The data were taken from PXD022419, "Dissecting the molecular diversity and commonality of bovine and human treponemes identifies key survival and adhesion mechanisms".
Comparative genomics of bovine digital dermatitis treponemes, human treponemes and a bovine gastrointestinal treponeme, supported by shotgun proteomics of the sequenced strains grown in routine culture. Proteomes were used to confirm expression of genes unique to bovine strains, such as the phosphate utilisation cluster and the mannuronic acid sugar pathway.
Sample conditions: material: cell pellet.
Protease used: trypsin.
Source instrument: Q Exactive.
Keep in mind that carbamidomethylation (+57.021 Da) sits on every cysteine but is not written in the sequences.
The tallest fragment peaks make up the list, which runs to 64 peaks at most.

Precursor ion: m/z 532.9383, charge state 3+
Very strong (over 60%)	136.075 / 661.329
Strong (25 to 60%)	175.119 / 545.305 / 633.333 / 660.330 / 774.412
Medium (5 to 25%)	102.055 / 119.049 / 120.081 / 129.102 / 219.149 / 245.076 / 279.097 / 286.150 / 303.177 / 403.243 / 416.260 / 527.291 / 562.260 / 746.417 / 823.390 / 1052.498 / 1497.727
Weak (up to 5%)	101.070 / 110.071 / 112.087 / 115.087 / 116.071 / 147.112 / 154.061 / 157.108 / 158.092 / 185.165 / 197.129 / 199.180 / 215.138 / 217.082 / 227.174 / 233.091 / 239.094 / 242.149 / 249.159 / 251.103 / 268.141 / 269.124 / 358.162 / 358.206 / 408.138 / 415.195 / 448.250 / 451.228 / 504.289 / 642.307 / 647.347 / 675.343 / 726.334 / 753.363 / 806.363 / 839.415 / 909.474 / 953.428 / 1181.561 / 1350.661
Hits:
#1 VFREEIYDEIQR (confidence 99%)
Modified residues: none
Chemical formula: C71H109N19O23
Precursor error: -0.8 ppm
Explained intensity: 87%
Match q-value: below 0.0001
From protein: Translational regulator CsrA (csrA, A0AA87NUD1)
Residues: 42-53
Measured neutral mass: 1595.793 Da
Annotation: imm. Y = 136.075; b5 = 661.329; y5 = 660.330; y4 = 545.305; a5 = 633.333; b6 = 774.412; y1 = 175.119; a6 = 746.417; y3 = 416.260; y6 = 823.390; imm. F = 120.081; y11 = 1497.727; y2 = 303.177; y2-NH3 = 286.150; internal YD = 279.097; internal FREE = 562.260; internal DE = 245.076; y4-H2O = 527.291; b3 = 403.243; b8 = 1052.498; a2 = 219.149; imm. E = 102.055; imm. Q = 101.070; imm. R-NH3 = 112.087; internal YD-CO = 251.103; internal DE-CO = 217.082; y10 = 1350.661; internal YDE = 408.138; y1-NH3 = 158.092; internal REE = 415.195; internal IQ = 242.149; y1-H2O = 157.108; internal DEI = 358.162; y6-NH3 = 806.363